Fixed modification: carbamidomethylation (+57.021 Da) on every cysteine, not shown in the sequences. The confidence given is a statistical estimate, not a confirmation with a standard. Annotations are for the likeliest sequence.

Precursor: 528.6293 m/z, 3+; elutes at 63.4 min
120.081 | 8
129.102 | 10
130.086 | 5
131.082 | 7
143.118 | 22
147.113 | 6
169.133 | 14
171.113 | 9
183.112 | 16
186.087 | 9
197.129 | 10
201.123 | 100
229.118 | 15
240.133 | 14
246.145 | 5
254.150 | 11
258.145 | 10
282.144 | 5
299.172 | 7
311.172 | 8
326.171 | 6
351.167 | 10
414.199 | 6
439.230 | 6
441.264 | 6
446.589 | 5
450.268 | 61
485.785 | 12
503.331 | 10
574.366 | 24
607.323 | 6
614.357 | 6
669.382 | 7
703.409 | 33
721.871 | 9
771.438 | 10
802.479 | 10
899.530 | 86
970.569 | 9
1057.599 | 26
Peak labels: 147.113 y1, 503.331 y4, 574.366 y5, 703.409 y6, 802.479 y7, 899.530 y8, 450.268 y8²⁺, 970.569 y9, 485.785 y9²⁺, 1057.599 y10, 614.357 y12²⁺, 229.118 b2, 414.199 b4, 129.102 y1-H2O, 130.086 y1-NH3, 441.264 y8-H2O²⁺, 669.382 y13-H2O²⁺, 201.123 a2, 143.118 internal GI-CO, 169.133 internal PV-CO, 171.113 internal GI, 186.087 internal QG, 197.129 internal PV, 240.133 internal GIS-H2O, 258.145 internal GIS, 299.172 internal LQG, 326.171 internal PVE
Plausible peptides:
  DLQGISAPVEATVRK: very high, 99%
Modifications: none
Formula: C68H118N20O23
Mass error: -1.1 ppm
Explained intensity: 84%
Backbone bonds with an ion: 11 of 14
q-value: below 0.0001
Protein: Septin-interacting protein 1 isoform X1 (LOC113499150, A0A7E5W442)
Stretches of unproven order: D1-L2, T12-R14

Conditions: Species: Trichoplusia ni. Conditions of this sample: strain: High Five cells; material: purified recombinant human UBR4/KCMF1/CALM1 complex with copurified insect proteins; extract: HisTrap affinity and size-exclusion purification. Peptides were produced with trypsin as the protease. MS/MS on Orbitrap Exploris 480, fragmentation by HCD.